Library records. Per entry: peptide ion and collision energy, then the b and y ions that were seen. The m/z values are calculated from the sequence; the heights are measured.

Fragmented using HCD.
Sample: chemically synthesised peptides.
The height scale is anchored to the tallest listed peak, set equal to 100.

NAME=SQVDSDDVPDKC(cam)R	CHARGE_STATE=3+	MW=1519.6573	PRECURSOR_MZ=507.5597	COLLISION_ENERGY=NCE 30
m/z | I | assignment
----- | ----- | -----
175.119 | 6 | y1
216.098 | 71 | b2
315.166 | 5 | b3
335.150 | 5 | y2
338.166 | 30 | y5++
387.700 | 19 | y6++
430.193 | 1 | b4
445.213 | 9 | y7++
463.245 | 16 | y3
502.727 | 7 | y8++
546.243 | 38 | y9++
578.271 | 8 | y4
603.756 | 66 | y10++
632.252 | 1 | b6
653.291 | 86 | y11++
675.324 | 100 | y5
747.279 | 2 | b7
774.393 | 12 | y6
889.420 | 8 | y7
1004.447 | 5 | y8
1091.479 | 6 | y9
1206.505 | 3 | y10
END

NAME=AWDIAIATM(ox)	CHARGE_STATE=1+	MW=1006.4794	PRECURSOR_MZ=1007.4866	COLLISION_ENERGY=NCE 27
m/z | I | assignment
----- | ----- | -----
166.053 | 11 | y1
258.124 | 7 | b2
267.101 | 25 | y2
338.138 | 14 | y3
373.151 | 45 | b3
451.222 | 19 | y4
486.235 | 33 | b4
522.259 | 11 | y5
557.272 | 100 | b5
635.343 | 1 | y6
670.356 | 41 | b6
741.393 | 19 | b7
842.441 | 6 | b8
END

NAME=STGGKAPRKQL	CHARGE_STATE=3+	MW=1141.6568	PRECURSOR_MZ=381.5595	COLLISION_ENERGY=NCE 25
m/z | I | assignment
----- | ----- | -----
132.102 | 2 | y1
189.087 | 11 | b2
356.727 | 2 | y6++
420.774 | 3 | y7++
442.259 | 2 | b9++
449.285 | 5 | y8++
477.796 | 100 | y9++
506.288 | 5 | b10++
528.320 | 18 | y10++
641.409 | 9 | y5
712.446 | 7 | y6
END

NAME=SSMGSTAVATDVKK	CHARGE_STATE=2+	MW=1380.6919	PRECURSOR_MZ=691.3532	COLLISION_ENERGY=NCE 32
m/z | I | assignment
----- | ----- | -----
147.113 | 16 | y1
175.071 | 23 | b2
275.208 | 20 | y2
306.112 | 4 | b3
363.133 | 22 | b4
374.276 | 20 | y3
450.165 | 8 | b5
489.303 | 15 | y4
510.290 | 3 | y10++
538.801 | 23 | y11++
590.351 | 24 | y5
604.321 | 48 | y12++
622.250 | 7 | b7
647.837 | 14 | y13++
661.388 | 74 | y6
721.319 | 7 | b8
760.456 | 72 | y7
831.493 | 65 | y8
932.541 | 65 | y9
1019.573 | 42 | y10
1076.595 | 100 | y11
1207.635 | 21 | y12
END

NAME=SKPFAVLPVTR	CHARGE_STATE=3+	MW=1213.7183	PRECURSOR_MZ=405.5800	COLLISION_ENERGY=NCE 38
m/z | I | assignment
----- | ----- | -----
175.119 | 26 | y1
216.134 | 8 | b2
236.648 | 18 | y4++
276.167 | 15 | y2
375.235 | 25 | y3
472.288 | 100 | y4
531.293 | 7 | b5
585.372 | 8 | y5
630.361 | 4 | b6
684.440 | 2 | y6
END

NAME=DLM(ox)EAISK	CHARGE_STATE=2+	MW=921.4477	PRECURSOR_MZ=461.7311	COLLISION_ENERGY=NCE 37
m/z | I | assignment
----- | ----- | -----
147.113 | 31 | y1
229.118 | 23 | b2
234.145 | 100 | y2
347.229 | 30 | y3
347.676 | 1 | y6++
376.154 | 10 | b3
404.218 | 2 | y7++
418.266 | 31 | y4
505.196 | 3 | b4
547.309 | 28 | y5
576.233 | 2 | b5
694.344 | 29 | y6
END

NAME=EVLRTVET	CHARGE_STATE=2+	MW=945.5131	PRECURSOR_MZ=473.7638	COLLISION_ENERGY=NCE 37
m/z | I | assignment
----- | ----- | -----
120.066 | 100 | y1
229.118 | 13 | b2
249.108 | 3 | y2
498.303 | 13 | b4
599.351 | 38 | b5
605.325 | 18 | y5
698.420 | 18 | b6
718.409 | 74 | y6
817.478 | 6 | y7
827.462 | 24 | b7
END